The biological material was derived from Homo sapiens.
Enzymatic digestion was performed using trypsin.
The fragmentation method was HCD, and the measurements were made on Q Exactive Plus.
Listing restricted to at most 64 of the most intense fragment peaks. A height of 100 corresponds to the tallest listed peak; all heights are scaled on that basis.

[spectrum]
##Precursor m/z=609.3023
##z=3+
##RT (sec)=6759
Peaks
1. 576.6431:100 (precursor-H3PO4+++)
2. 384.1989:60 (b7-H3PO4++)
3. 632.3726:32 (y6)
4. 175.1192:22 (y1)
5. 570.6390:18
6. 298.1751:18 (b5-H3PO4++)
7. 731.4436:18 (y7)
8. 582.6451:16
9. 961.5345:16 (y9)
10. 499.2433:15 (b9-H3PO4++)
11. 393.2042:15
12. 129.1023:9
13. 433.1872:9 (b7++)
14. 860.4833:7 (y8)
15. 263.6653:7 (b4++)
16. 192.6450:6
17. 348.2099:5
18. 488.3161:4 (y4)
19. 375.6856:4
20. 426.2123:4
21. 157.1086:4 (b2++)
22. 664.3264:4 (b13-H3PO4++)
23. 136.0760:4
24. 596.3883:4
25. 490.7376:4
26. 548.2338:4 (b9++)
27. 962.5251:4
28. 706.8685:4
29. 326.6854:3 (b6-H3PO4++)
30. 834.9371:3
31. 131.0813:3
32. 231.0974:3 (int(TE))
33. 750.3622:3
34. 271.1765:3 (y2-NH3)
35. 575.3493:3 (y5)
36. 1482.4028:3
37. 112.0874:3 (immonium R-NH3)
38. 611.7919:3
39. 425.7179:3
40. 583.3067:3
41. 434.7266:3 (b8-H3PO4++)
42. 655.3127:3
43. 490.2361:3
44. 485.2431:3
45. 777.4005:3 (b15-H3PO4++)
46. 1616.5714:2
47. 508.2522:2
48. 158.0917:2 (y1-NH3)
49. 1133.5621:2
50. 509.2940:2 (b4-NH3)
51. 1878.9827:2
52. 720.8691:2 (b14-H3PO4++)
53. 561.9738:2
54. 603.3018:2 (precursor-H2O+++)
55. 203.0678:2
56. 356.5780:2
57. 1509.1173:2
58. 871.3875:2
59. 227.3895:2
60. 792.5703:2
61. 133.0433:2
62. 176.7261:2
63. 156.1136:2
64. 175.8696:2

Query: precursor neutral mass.
It is 1824.885 Da, since (m/z − 1.00728) × 3 gives that value.

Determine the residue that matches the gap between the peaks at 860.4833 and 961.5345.
Difference 101.0512, in line with threonine (T) (residue mass 101.0477).

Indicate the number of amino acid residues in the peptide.
A total of 16 residues.

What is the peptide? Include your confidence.
RRVNS[Phospho]GDTEVGSSLLR (prob. 0.99)

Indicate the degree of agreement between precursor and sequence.
Taking 609.3021 as the calculated m/z, the error equals +0.4 ppm.

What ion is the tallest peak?
m/z 576.6431 represents precursor-H3PO4+++, namely the whole peptide after loss of phosphoric acid.

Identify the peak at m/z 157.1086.
The signal at m/z 157.1086 corresponds to b2++, namely the first 2 residues (RR), charge 2+.